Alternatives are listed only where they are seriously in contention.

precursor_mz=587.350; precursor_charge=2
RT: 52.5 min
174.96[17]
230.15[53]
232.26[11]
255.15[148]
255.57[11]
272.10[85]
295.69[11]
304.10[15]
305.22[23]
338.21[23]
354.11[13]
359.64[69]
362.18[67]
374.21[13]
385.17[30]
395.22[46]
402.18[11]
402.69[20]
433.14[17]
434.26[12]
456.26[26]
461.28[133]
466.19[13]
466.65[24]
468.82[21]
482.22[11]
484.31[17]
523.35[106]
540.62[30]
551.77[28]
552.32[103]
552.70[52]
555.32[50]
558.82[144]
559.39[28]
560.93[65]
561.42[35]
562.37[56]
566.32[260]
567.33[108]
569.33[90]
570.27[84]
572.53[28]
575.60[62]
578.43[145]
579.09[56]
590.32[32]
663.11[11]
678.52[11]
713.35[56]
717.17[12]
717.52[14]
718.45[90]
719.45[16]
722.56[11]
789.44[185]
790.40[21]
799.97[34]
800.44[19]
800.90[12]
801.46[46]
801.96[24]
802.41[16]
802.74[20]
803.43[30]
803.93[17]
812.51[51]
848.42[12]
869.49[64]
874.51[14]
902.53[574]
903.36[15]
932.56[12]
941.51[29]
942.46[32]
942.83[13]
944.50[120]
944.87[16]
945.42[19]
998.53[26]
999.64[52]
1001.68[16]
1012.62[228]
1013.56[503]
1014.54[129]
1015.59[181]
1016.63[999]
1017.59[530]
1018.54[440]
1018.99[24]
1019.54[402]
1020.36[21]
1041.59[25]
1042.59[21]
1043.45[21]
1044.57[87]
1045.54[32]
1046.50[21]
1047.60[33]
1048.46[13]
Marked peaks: 272.10 -> y2 +PR | 385.17 -> y3 +L | 456.26 -> y4 +A | 713.35 -> y6 +EQ | 812.51 -> y7 +V | 362.18 -> b1 +[+304.2071]-G | 461.28 -> b2 +V | 590.32 -> b3 +E | 718.45 -> b4 +Q | 789.44 -> b5 +A | 902.53 -> b6 +L | 999.64 -> b7 +P | 255.15 -> y2-NH3 | 566.32 -> y5-H2O | 562.37 -> a3 | 578.43 -> p-H2O^2 | 719.45 -> b4+i | 790.40 -> b5+i | 903.36 -> b6+i
Leading candidate: [+304.2071]-GVEQALPR, probability 99%
Formula: C45[13C]7H89N13[15N]2O15
Calculated monoisotopic mass: 1172.6838 Da
Bond coverage: 7 of 7
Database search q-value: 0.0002

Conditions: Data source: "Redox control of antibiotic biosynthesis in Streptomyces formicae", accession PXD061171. Source species: Streptomyces formicae. Sample conditions: material: whole-cell biomass; medium: SFM agar; time: 5 days growth. Proteins were cut into peptides with trypsin. Spectra were recorded on Orbitrap Eclipse using CID fragmentation. Fragment tolerance: 0.5 m/z.